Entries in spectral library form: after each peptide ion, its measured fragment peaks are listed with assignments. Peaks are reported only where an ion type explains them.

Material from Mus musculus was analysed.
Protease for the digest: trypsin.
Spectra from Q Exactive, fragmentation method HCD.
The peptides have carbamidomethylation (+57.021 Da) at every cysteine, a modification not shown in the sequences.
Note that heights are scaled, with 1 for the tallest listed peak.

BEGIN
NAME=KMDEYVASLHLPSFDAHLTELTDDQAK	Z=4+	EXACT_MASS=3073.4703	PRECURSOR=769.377
MZ	RA	label
218.150	0.13	y2
223.155	0.14	internal LH-28
245.076	0.06	internal DE
251.150	0.22	internal LH
322.187	0.08	internal AHL
328.197	0.07	y3-18
329.181	0.12	y3-17
338.182	0.05	internal SLH
346.209	0.15	y3
375.168	0.08	b3
376.118	0.06	internal MDE
408.139	0.07	internal DEY
447.188	0.22	internal PSFD
461.235	0.25	y4
504.212	0.04	b4
518.226	0.09	internal PSFDA
539.181	0.05	internal MDEY
576.260	0.09	y5
579.269	0.11	b10-17^2+
587.782	0.77	b10^2+
635.814	0.12	y11^2+
644.322	0.23	b11^2+
647.975	0.10	b17^3+
655.282	0.18	internal PSFDAH
667.274	0.06	b5
671.337	0.17	y12^2+
677.310	0.21	y6
762.373	0.05	b20^3+
765.124	0.11	precursor-17^4+
766.346	0.09	b6
790.395	0.22	y7
837.382	0.07	b7
845.895	0.06	y15^2+
846.392	0.08	y15^2+ 13C
867.413	0.17	b15^2+
885.421	0.12	y16-18^2+
894.426	1.00	y16^2+
901.426	0.07	y8-18
902.931	0.20	b16^2+
906.400	0.07	b8-18
919.435	0.20	y8
924.413	0.13	b8
939.117	0.05	y25^3+
950.964	0.15	y17^2+
951.470	0.21	y17^2+ 13C
971.455	0.05	b17^2+
982.802	0.08	y26^3+
1002.473	0.08	y9-18
1009.500	0.05	a9
1019.489	0.26	y18^2+
1020.485	0.92	y9
1037.495	0.55	b9
1115.565	0.04	y10-18
1133.565	0.38	y10
1155.074	0.04	y21^2+
1174.553	0.11	b10
1270.625	0.09	y11
1287.639	0.12	b11
1341.669	0.07	y12
1787.843	0.08	y16
END
Confidence: firm, 99%

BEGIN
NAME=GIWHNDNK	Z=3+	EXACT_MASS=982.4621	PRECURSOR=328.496
MZ	RA	label
74.060	0.02	y1^2+
84.081	0.28	immonium K-17
86.097	0.76	immonium L/I
87.055	0.06	immonium N
88.039	0.03	immonium D
101.107	0.01	immonium K
110.071	0.12	immonium H
129.102	0.34	y1-18
130.086	0.10	y1-17
143.118	1.00	a2
147.113	0.12	y1
159.091	0.34	immonium W
171.113	0.07	b2
230.077	0.02	internal ND
243.145	0.02	y2-18
244.128	0.04	y2-17
252.109	0.04	internal HN
261.156	0.15	y2
296.150	0.02	internal WH-28
305.633	0.01	y5-17^2+
314.146	0.07	y5^2+
324.145	0.11	internal WH
367.136	0.06	internal HND
376.185	0.01	y3
398.673	0.08	y6-17^2+
407.186	0.05	y6^2+
473.202	0.01	y4-17
490.226	0.06	y4
553.215	0.03	internal WHND
610.263	0.02	y5-17
627.284	0.06	y5
END
Confidence: firm, 99%